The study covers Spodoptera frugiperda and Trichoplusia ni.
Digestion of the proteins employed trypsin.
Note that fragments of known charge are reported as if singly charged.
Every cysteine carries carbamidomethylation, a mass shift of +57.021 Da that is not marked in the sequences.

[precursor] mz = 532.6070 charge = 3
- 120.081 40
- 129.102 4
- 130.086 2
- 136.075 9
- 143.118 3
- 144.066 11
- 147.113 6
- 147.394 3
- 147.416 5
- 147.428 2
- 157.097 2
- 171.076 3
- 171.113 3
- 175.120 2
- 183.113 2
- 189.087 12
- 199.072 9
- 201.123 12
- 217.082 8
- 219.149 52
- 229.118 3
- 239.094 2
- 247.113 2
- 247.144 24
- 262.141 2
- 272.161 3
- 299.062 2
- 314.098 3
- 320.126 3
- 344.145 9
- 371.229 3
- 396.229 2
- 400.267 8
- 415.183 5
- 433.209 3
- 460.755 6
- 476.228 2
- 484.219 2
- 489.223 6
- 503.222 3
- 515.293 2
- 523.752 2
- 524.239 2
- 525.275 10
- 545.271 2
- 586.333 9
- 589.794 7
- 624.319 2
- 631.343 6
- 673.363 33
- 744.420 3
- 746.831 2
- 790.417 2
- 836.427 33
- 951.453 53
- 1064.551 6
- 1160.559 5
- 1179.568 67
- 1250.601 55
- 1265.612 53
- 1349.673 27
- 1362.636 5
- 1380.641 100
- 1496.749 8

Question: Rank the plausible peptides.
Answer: VFVAN[Deamidated]LDYSADRPK
Assignment confidence: 0.95
Other possibilities: n/a

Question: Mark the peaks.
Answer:
m/z 147.113: y1
m/z 400.267: y3
m/z 515.293: y4
m/z 586.333: y5
m/z 673.363: y6
m/z 836.427: y7
m/z 951.453: y8
m/z 476.228: y8(2+)
m/z 1179.568: y10
m/z 1250.601: y11
m/z 1349.673: y12
m/z 1496.749: y13
m/z 247.144: b2
m/z 129.102: y1-H2O
m/z 130.086: y1-NH3
m/z 219.149: a2
m/z 143.118: int. VA-CO
m/z 171.113: int. VA
m/z 201.123: int. N[Deamidated]L-CO
m/z 229.118: int. N[Deamidated]L
m/z 344.145: int. N[Deamidated]LD
m/z 415.183: int. AN[Deamidated]LD
m/z 433.209: int. FVAN[Deamidated]
m/z 120.081: imm. F
m/z 136.075: imm. Y

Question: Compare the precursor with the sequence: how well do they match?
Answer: Theoretical m/z 532.6070; mass error 0.0 ppm.

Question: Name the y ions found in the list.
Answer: y1, y3, y4, y5, y6, y7, y8, y10, y11, y12 and y13.

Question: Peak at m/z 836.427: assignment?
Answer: At m/z 836.427: y7, corresponding to the last 7 residues (YSADRPK), charge 1+.

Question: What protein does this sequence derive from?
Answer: Myelin expression factor 2 isoform X1 (LOC113503358, A0A7E5WK18, Trichoplusia ni), residues 219 to 232.